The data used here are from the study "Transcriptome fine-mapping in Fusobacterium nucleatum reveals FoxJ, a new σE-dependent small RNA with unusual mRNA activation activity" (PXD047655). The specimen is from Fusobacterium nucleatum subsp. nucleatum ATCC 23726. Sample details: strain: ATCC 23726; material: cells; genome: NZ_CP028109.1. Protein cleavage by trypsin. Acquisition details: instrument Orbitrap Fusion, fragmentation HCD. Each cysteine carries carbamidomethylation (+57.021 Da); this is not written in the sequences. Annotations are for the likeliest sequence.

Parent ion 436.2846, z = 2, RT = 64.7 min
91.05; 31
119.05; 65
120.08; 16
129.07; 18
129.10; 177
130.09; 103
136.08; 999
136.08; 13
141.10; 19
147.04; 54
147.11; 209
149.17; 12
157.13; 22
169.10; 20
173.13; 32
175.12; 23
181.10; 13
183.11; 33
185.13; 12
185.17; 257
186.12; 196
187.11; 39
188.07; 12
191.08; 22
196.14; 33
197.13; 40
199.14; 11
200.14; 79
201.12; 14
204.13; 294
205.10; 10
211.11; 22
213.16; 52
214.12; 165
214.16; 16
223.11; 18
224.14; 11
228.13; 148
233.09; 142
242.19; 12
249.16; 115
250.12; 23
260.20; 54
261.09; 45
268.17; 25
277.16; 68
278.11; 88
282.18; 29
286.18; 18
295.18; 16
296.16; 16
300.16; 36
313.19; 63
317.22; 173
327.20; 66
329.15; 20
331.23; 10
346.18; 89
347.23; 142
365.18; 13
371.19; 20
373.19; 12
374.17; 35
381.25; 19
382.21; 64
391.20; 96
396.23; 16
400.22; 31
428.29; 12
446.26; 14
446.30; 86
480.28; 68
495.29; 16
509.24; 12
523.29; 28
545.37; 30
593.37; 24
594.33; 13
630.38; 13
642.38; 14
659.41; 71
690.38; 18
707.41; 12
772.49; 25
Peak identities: 129.10 y1-H2O; 130.09 y1-NH3; 147.11 y1; 185.17 a2; 213.16 b2; 242.19 y2-H2O; 260.20 y2; 268.17 internal VVS-H2O; 286.18 internal VVS; 313.19 internal NVV; 327.20 b3; 347.23 y3; 400.22 internal NVVS; 428.29 y4-H2O; 446.30 y4; 545.37 y5; 642.38 y6-NH3; 659.41 y6; 772.49 y7
Proposed sequence: VLNVVSIK (secure)
Formula: C40H74N10O11; Theoretical neutral mass: 870.5539 Da; Precursor mass error: +0.9 ppm; From protein: Phosphoribosylamine--glycine ligase (purD, Q8REV7); Position in protein: 382-389; Species: Fusobacterium nucleatum; Observed mass: 870.555 Da
Probable second peptide in the scan: YNLYLGK, charge 2, m/z 435.74; its peaks: 204.13 y2; 278.11 b2; 317.22 y3; 391.20 b3; 480.28 y4; 593.37 y5; 707.41 y6